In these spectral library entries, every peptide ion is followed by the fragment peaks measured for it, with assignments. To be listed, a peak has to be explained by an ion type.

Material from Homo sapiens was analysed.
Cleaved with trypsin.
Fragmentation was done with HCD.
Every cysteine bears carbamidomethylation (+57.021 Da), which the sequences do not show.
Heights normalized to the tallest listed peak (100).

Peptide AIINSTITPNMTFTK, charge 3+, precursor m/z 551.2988
• 129.10 — 7 = y1-H2O,
• 147.11 — 9 = y1,
• 157.13 — 53 = a2,
• 185.13 — 28 = b2,
• 187.14 — 5 = internal TI-CO,
• 202.08 — 3 = internal NS,
• 212.10 — 17 = internal PN,
• 215.14 — 9 = internal TI,
• 228.13 — 12 = internal IN,
• 248.16 — 11 = y2,
• 298.21 — 7 = b3,
• 343.15 — 9 = internal PNM,
• 395.23 — 10 = y3,
• 411.20 — 7 = y7-NH3++,
• 412.26 — 8 = b4,
• 419.71 — 58 = y7++,
• 444.19 — 6 = internal TPNM,
• 470.24 — 12 = y8++,
• 496.28 — 16 = y4,
• 582.33 — 16 = b6-H2O,
• 600.33 — 12 = b6,
• 627.32 — 15 = y5,
• 695.41 — 10 = b7-H2O,
• 724.34 — 5 = y6-NH3,
• 741.36 — 26 = y6,
• 838.42 — 100 = y7,
• 939.46 — 30 = y8,
• 1052.55 — 5 = y9,
• 1240.63 — 5 = y11
Posterior probability: 99%

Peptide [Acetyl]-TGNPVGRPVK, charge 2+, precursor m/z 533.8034
• 144.07 — 18 = b1,
• 144.08 — 4 = internal GN-CO,
• 147.11 — 10 = y1,
• 169.13 — 8 = internal PV-CO,
• 172.07 — 22 = internal GN,
• 183.08 — 11 = b2-H2O,
• 197.13 — 4 = internal PV,
• 269.13 — 7 = internal GNP,
• 287.14 — 6 = a3,
• 297.12 — 8 = b3-H2O,
• 315.13 — 21 = b3,
• 343.23 — 10 = y3,
• 376.74 — 67 = y7++,
• 412.18 — 7 = b4,
• 433.76 — 11 = y8++,
• 453.76 — 10 = y9-NH3++,
• 462.27 — 22 = y9++,
• 524.80 — 8 = p-H2O++,
• 525.29 — 27 = p-NH3++,
• 556.36 — 25 = y5,
• 655.42 — 11 = y6,
• 724.37 — 10 = b7,
• 752.48 — 100 = y7,
• 906.51 — 6 = y9-NH3,
• 920.50 — 12 = b9
Posterior probability: 99%